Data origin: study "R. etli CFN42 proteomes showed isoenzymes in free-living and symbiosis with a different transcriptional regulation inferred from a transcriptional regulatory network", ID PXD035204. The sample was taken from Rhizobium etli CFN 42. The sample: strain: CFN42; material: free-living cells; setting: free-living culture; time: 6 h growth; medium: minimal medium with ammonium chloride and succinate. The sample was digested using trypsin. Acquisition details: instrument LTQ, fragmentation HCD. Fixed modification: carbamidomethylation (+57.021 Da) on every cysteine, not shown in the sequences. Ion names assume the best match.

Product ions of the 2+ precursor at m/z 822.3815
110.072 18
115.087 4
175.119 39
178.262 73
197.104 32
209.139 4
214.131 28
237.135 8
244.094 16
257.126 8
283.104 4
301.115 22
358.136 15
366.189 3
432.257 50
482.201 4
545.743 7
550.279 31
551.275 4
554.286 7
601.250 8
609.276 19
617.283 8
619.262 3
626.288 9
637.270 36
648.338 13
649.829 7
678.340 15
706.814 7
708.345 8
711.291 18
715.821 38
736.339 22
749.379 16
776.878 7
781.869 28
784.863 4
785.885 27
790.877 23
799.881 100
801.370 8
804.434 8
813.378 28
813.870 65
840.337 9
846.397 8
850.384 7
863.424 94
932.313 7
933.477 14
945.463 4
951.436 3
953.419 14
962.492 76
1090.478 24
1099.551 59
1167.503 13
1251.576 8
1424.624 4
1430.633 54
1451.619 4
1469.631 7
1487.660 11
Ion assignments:
m/z 175.119: y1
m/z 711.291: y6
m/z 840.337: y7
m/z 953.419: y8
m/z 1090.478: y9
m/z 545.743: y9++
m/z 1430.633: y12
m/z 715.821: y12++
m/z 214.131: b2
m/z 554.286: b5
m/z 804.434: b7
m/z 933.477: b8
m/z 1251.576: b11
m/z 626.288: b11++
m/z 1469.631: b13
m/z 706.814: y12-H2O++
m/z 784.863: y13-H2O++
m/z 197.104: b2-NH3
m/z 617.283: b11-H2O++
m/z 1451.619: b13-H2O
m/z 813.378: precursor-H2O++
m/z 813.870: precursor-NH3++
m/z 110.072: Imm-H
Potential peptides:
#1 GRPGWHIECSAMSR (confident, 99%)
Modifications: only the fixed ones | Formula: C68H106N24O20S2 | Error: +1.7 ppm | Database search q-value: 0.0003 | Species: Rhizobium etli | Order taken from the database: G1-R2, P3-W5, C9-A11, M12-S13